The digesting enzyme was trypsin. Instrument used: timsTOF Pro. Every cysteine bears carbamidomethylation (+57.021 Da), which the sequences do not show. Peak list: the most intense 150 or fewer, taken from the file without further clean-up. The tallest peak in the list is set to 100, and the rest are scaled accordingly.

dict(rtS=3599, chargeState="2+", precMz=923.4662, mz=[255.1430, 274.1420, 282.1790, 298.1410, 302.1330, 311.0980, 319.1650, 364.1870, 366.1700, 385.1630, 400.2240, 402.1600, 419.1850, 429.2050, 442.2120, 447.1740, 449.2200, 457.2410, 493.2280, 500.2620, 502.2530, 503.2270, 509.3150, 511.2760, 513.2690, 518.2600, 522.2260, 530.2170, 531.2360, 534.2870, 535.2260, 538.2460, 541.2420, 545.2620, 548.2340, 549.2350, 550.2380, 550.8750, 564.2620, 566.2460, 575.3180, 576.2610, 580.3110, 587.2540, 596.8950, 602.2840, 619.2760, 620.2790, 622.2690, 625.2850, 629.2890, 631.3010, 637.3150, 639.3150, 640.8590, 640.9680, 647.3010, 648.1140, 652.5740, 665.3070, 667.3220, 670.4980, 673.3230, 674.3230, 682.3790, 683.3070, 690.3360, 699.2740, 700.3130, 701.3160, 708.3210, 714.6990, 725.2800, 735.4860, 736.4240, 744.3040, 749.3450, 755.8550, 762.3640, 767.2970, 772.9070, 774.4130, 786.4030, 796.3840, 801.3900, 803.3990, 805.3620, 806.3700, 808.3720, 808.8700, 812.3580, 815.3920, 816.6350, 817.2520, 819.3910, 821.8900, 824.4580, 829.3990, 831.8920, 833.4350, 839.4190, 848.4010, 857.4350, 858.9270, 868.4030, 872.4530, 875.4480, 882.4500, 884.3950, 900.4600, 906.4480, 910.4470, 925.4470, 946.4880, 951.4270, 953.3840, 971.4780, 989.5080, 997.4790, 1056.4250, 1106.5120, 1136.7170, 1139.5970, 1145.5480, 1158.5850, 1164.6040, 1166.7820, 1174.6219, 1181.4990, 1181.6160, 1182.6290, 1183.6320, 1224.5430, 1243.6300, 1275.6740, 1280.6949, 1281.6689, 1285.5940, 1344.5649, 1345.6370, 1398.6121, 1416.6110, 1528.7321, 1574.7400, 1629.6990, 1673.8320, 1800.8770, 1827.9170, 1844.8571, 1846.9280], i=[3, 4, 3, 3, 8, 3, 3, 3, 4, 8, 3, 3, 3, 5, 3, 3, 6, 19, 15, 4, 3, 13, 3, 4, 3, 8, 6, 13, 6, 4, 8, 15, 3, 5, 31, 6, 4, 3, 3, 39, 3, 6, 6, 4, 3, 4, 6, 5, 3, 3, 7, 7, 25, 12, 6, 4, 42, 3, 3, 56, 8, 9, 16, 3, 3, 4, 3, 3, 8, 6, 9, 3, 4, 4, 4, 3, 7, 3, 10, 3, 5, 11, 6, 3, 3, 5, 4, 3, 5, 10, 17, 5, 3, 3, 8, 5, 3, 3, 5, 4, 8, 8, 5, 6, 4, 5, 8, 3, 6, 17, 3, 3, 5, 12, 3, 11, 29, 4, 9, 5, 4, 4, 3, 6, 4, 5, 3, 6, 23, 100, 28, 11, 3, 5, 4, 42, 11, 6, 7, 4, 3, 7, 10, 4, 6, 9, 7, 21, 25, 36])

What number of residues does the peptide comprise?
Length: 17 residues.

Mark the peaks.
400.2240: y3 +QPR, 457.2410: y4 +G, 673.3230: y6 +SE, 786.4030: y7 +L, 900.4600: y8 +N, 971.4780: y9 +A, 1181.6160: y11 +PL, 1280.6949: y12 +V, 640.8590: y12^2, 772.9070: y14^2 +TY, 1673.8320: y15 +E, 302.1330: b3 +TAE, 566.2460: b5 +TY, 665.3070: b6 +V, 762.3640: b7 +P, 875.4480: b8 +L, 946.4880: b9 +A, 1574.7400: b15, 255.1430: y2-17, 882.4500: y8-18, 442.2120: y8-17^2, 534.2870: y10-17^2, 1164.6040: y11-17, 385.1630: b4-18, 548.2340: b5-18, 647.3010: b6-18, 857.4350: b8-18, 1243.6300: b12-17, 274.1420: a3, 538.2460: a5, 637.3150: a6, 282.1790: internal PLA, 364.1870: internal TYV, 402.1600: internal SEGQ, 493.2280: internal ETYV, 549.2350: b5-18 isotope, 550.2380: b5-18 2nd isotope, 674.3230: y6 isotope, 1182.6290: y11 isotope, 1183.6320: y11 2nd isotope

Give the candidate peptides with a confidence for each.
#1 TAETYVPLANLSEGQPR (0.99)

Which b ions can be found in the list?
b3, b5, b6, b7, b8, b9 and b15.

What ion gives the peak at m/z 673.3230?
At m/z 673.3230: y6, corresponding to the last 6 residues (SEGQPR), charge 1+.